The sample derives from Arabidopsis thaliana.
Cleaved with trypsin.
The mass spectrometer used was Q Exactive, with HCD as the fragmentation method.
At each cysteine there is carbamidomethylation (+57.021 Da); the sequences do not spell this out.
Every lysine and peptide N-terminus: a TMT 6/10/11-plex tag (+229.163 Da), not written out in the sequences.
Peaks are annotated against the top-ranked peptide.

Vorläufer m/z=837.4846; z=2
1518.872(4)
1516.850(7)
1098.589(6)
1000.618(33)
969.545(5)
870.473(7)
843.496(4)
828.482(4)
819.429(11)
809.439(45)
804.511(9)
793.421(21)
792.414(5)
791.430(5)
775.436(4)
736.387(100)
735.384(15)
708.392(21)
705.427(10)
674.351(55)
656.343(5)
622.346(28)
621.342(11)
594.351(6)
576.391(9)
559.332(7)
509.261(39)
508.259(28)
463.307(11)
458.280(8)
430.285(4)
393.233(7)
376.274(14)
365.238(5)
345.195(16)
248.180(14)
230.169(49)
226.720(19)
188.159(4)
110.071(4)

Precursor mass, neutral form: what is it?
1672.955 Da, which is the difference m/z − 1.00728 multiplied by 2.

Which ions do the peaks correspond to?
y1 376.274 | y2 463.307 | y3 576.391 | y4 705.427 | y5 804.511 | y7 1000.618 | b1 345.195 | b2 458.280 | b3 559.332 | b4 674.351 | b6 870.473 | b7 969.545 | b8 1098.589 | b4-H2O 656.343 | a2 430.285 | precursor-H2O²⁺ 828.482 | tag ion 230.169

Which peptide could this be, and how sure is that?
DLTDPVVELSK 0.99

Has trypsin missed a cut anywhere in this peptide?
Missed cleavages: none.

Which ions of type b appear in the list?
b1, b2, b3, b4, b6, b7 and b8.